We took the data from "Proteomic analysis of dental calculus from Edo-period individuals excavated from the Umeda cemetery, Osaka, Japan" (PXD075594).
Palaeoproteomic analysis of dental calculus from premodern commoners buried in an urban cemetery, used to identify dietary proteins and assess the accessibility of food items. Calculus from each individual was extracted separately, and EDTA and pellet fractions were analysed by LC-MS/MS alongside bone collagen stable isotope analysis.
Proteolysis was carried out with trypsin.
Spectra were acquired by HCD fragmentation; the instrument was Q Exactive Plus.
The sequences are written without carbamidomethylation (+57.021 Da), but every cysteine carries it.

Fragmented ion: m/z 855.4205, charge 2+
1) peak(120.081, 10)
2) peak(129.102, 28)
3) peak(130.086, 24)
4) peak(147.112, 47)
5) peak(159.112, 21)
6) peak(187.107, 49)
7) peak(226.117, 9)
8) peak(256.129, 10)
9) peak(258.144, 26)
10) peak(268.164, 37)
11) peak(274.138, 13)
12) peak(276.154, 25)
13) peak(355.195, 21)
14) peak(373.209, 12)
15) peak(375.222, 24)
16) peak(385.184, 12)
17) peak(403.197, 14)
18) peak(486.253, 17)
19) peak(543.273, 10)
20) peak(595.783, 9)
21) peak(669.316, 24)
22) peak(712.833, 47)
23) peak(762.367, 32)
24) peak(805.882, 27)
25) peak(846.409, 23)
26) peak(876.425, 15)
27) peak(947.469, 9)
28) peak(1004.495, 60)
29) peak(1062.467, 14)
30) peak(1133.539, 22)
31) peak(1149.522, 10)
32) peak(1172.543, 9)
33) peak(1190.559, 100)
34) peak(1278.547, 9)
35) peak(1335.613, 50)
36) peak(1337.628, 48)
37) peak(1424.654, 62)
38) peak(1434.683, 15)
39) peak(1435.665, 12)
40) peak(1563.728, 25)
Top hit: VSVSFGEGATREDVEK [99%]
Modifications: none | Chemical formula: C72H116N20O28 | Mass error: -0.2 ppm | Share of listed intensity explained: 88% | Neutral mass: 1708.826 Da | Residues the ladder does not order: A9-D13
Fragment annotation:
147.11  y(1)
276.15  y(2)
375.22  y(3)
947.47  y(8)
1004.50  y(9)
1133.54  y(10)
1190.56  y(11)
595.78  y(11)++
1337.63  y(12)
669.32  y(12)++
1424.65  y(13)
712.83  y(13)++
762.37  y(14)++
805.88  y(15)++
187.11  b(2)
373.21  b(4)
1335.61  b(13)
1434.68  b(14)
1563.73  b(15)
129.10  y(1)-H2O
130.09  y(1)-NH3
258.14  y(2)-H2O
1172.54  y(11)-H2O
268.16  b(3)-H2O
355.20  b(4)-H2O
159.11  a(2)
846.41  p-H2O++
256.13  int(SVS-H2O)
274.14  int(SVS)
120.08  immonium F